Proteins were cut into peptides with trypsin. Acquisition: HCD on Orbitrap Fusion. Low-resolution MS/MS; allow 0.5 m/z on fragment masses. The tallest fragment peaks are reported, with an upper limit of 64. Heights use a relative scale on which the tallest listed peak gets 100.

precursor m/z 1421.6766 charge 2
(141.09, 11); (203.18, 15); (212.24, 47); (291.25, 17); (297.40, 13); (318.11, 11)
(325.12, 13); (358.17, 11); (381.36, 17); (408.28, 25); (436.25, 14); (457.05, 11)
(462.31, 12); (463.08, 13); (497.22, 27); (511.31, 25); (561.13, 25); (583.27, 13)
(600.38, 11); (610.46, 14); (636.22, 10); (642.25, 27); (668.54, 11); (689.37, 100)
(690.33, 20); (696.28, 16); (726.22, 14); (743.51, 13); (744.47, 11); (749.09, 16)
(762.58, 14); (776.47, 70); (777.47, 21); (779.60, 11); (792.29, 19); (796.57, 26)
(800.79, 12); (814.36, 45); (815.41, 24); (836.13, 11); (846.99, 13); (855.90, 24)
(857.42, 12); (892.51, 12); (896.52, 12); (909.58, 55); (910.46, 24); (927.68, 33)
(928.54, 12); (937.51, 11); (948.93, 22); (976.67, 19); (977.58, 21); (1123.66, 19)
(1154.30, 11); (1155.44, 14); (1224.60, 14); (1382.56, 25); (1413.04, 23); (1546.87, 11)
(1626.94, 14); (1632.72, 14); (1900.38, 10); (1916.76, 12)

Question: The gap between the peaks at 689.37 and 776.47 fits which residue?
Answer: Delta = 87.10; match: serine (S) (residue mass 87.03).

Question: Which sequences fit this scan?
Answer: MGEPNLTALPVSSYSATFTVSPEGDGSK (confidence 99%)

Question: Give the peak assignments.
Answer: y3 291.25, b3 318.11, y5 463.08, b5-H2O 511.31, b6 642.25, y7 689.37, y7 13C 690.33, b7-NH3 726.22, b7 743.51, y8 776.47, y8 13C 777.47, b8-H2O 796.57, b8 814.36, b8 13C 815.41, y9-H2O 857.42, b9-H2O 909.58, b9 927.68, b9 13C 928.54, y10 976.67, b11 or y11 1123.66, y12 1224.60, y14 1382.56, precursor-H2O^2+ 1413.04, y16 1632.72